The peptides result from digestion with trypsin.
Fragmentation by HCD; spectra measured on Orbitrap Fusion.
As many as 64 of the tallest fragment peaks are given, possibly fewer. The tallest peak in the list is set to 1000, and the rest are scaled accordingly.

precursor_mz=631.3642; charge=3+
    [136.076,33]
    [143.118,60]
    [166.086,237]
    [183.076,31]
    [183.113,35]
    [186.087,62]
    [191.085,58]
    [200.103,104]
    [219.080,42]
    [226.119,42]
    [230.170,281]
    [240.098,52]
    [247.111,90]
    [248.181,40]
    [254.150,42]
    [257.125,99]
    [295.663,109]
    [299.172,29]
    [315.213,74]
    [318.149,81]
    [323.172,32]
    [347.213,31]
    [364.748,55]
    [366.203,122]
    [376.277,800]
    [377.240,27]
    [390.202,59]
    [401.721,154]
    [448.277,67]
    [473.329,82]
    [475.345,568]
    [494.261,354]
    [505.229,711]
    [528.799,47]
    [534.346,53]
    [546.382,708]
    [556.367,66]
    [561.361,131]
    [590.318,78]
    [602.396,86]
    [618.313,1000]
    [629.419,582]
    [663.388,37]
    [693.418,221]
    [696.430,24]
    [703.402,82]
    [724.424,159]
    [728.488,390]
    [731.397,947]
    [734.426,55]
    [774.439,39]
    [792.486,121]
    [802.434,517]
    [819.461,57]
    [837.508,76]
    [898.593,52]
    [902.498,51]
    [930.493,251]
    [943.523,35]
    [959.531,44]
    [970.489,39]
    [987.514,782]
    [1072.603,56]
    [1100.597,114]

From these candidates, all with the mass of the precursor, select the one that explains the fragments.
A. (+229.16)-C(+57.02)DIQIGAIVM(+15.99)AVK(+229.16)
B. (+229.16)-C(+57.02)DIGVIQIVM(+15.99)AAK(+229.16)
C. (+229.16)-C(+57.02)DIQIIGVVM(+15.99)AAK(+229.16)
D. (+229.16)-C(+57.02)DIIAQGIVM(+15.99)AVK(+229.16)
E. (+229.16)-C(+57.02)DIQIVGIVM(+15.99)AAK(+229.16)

Final answer: D, (+229.16)-C(+57.02)DIIAQGIVM(+15.99)AVK(+229.16).

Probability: 0.99
Assigned peaks:
186.087	internal QG
191.085	internal M(+15.99)A-28
200.103	internal AQ
219.080	internal M(+15.99)A
230.170	whole tag
247.111	internal VM(+15.99)
257.125	internal AQG
299.172	internal QGI
315.213	y4-64(2+)
318.149	internal VM(+15.99)A
347.213	y4(2+)
376.277	y1
390.202	b1
475.345	y2
505.229	b2
546.382	y3
590.318	a3
618.313	b3
629.419	y4-64
693.418	y4
703.402	a4
728.488	y5-64
731.397	b4
774.439	a5
792.486	y5
802.434	b5
898.593	y7-64
902.498	a6
930.493	b6
970.489	b7-17
987.514	b7
1072.603	a8
1100.597	b8